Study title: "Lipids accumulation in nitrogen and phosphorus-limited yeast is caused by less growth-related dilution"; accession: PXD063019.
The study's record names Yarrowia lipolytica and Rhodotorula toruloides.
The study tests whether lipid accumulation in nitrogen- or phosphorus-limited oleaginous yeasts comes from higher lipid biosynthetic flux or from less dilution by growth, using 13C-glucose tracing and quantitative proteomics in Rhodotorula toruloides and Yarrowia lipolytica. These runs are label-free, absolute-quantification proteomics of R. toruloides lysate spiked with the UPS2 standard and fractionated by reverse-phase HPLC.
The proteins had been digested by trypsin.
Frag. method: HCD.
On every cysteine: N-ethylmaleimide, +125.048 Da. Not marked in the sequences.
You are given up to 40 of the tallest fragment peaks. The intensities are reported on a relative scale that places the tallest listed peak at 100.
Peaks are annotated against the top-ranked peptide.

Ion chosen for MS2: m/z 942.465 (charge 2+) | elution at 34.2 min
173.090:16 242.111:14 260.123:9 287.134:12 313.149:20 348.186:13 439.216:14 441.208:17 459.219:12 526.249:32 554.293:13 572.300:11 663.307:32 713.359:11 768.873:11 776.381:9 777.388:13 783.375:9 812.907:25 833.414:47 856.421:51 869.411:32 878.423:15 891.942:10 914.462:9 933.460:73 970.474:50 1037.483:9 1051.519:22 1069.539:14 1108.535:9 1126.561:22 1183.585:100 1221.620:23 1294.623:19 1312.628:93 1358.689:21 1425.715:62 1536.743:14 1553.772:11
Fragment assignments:
mz,ion
439.216,y3 +YEK
526.249,y4 +S
663.307,y5 +H
833.414,y7 +GL
970.474,y8 +H
1069.539,y9 +V
1126.561,y10 +G
1183.585,y11 +G
1312.628,y12 +E
1425.715,y13 +L
713.359,y13++
1553.772,y14 +Q
777.388,y14++
812.907,y15++ +A
856.421,y16++ +S
891.942,y17++ +A
173.090,b2 +TA
260.123,b3 +S
459.219,b5 +AQ
572.300,b6 +L
914.462,b10
1051.519,b11 +H
1108.535,b12 +G
1221.620,b13 +L
1358.689,b14 +H
869.411,b17++ +SYE
1294.623,y12-H2O
1536.743,y14-NH3
768.873,y14-NH3++
242.111,b3-H2O
313.149,b4-H2O
441.208,b5-H2O
554.293,b6-H2O
933.460,precursor-H2O++
287.134,internal SAQ
Proposed peptide: TASAQLEGGVHGLHSYEK (prob. 99%)
PTMs: none
Calculated mass: 1882.9173 Da
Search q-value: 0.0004
Neutral mass: 1882.915 Da